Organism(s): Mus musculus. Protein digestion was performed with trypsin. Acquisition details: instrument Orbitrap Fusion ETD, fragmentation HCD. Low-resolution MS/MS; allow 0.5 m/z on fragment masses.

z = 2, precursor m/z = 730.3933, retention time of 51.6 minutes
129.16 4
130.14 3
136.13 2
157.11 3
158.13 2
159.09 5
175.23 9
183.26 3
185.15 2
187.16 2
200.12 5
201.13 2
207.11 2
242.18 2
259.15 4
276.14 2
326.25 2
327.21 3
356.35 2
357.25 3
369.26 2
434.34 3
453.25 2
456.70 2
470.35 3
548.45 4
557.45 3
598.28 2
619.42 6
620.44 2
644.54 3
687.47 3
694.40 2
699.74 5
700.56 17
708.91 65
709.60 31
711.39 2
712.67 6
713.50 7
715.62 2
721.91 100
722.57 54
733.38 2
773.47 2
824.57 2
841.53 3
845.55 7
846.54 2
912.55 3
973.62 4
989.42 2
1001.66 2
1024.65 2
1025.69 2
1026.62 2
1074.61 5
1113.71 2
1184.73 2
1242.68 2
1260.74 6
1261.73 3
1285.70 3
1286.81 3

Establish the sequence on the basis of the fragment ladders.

Given a precursor m/z of 730.3933 and a charge of 2+, the neutral mass equals 1458.772 Da.

The y series goes from the C-terminus, and its starting value is water plus a proton (19.018):
y1 175.23: +156.21 = R
y(n) 434.34: +259.11 = possibly C(+57.02) + V, or K/Q + M
y(n) 548.45: +114.11 = N
y(n) 619.42: +70.97 = A
y(n) 845.55: +226.13 = possibly E + P, or L/I + L/I
y(n) 973.62: +128.07 = K/Q
y(n) 1074.61: +100.99 = T
y(n) 1260.74: +186.13 = W
Intact peptide (MH+) less the final y ion: 199.04 = possibly A + K/Q

Starting from a proton (1.007), the b series reads from the N-terminus:
b(n) 200.12: +199.11 = possibly A + K/Q
b(n) 841.53: +641.41 = a stretch of undetermined residues
b(n) 912.55: +71.02 = A
b(n) 1026.62: +114.07 = N
b(n) 1113.71: +87.09 = S
b(n) 1184.73: +71.02 = A
b(n) 1285.70: +100.97 = T
From the final b ion to the full peptide (MH+, water subtracted): 156.07 = R

Together the steps give [gap 199.11]WT(K/Q)[gap 226.13]ANSATR, with each open stretch written as its mass.

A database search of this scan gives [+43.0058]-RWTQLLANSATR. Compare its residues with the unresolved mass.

199.11 = [+43.0058]-R (calculated 199.107)
226.13 = LL (calculated 226.168)
Whole peptide: calculated 1458.769 Da, measured 1458.772.

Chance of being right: 85%
Ions assigned: y1-18 at 157.11, W immonium at 159.09, y1 at 175.23, b1 at 200.12, y2-17 at 259.15, b2-17 at 369.26, y4 at 434.34, b3-17 at 470.35, y5 at 548.45, y6 at 619.42, y6 iso1 at 620.44, a5 at 700.56, b5-17 at 711.39, b6 at 841.53, y8 at 845.55, y8 iso1 at 846.54, b7 at 912.55, y9 at 973.62, b8 at 1026.62, y10 at 1074.61, b9 at 1113.71, b10 at 1184.73, y11-18 at 1242.68, y11 at 1260.74, y11 iso1 at 1261.73, b11 at 1285.70